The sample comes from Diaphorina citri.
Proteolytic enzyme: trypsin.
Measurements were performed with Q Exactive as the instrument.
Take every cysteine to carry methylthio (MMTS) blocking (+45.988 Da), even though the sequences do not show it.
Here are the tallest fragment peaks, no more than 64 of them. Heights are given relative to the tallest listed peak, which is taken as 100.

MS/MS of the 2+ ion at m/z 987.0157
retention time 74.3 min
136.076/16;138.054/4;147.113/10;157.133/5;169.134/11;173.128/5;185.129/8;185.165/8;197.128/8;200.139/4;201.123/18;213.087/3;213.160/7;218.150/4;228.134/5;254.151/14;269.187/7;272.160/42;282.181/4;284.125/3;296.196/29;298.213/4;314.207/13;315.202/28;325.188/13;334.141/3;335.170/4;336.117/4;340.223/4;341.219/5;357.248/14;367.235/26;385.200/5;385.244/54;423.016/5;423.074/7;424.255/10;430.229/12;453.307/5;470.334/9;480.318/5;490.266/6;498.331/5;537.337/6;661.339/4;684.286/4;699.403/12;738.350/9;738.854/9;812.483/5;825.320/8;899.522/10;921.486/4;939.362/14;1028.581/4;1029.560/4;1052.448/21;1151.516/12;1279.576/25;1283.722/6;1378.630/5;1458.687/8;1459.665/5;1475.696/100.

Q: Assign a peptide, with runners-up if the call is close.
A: ISLALPVGAVINCADNTGAK
Confidence: very high

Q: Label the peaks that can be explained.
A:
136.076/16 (?);138.054/4 (?);147.113/10 (y1);157.133/5 (LA-28 internal);169.134/11 (PV-28 internal);173.128/5 (a2);185.129/8 (LA internal);185.165/8 (VI-28 internal);197.128/8 (PV internal);200.139/4 (y2-18);201.123/18 (b2);213.087/3 (?);213.160/7 (VI internal);218.150/4 (y2);228.134/5 (IN internal);254.151/14 (PVG internal);269.187/7 (?);272.160/42 (SLA internal);282.181/4 (ALP internal);284.125/3 (?);296.196/29 (b3-18);298.213/4 (LAL internal);314.207/13 (b3);315.202/28 (?);325.188/13 (PVGA internal);334.141/3 (?);335.170/4 (?);336.117/4 (?);340.223/4 (?);341.219/5 (GAVI internal);357.248/14 (a4);367.235/26 (b4-18);385.200/5 (?);385.244/54 (b4);423.016/5 (?);423.074/7 (?);424.255/10 (PVGAV internal);430.229/12 (?);453.307/5 (?);470.334/9 (a5);480.318/5 (b5-18);490.266/6 (y5);498.331/5 (b5);537.337/6 (PVGAVI internal);661.339/4 (?);684.286/4 (?);699.403/12 (?);738.350/9 (y15(2+));738.854/9 (y15(2+) 13C);812.483/5 (?);825.320/8 (y8);899.522/10 (?);921.486/4 (?);939.362/14 (y9);1028.581/4 (?);1029.560/4 (?);1052.448/21 (y10);1151.516/12 (y11);1279.576/25 (y13);1283.722/6 (?);1378.630/5 (?);1458.687/8 (?);1459.665/5 (?);1475.696/100 (y15).

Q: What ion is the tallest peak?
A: m/z 1475.696 is due to y15, that is, the last 15 residues (PVGAVINCADNTGAK), charge 1+.

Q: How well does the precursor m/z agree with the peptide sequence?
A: The calculated value is m/z 987.0134, and the resulting error is +2.4 ppm.

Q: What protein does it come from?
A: Large ribosomal subunit protein uL14 (Q0PXU8), residues 16 to 35; it is shared, with other genes numbering 1.

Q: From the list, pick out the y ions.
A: y1, y2, y5, y8, y9, y10, y11, y13 and y15.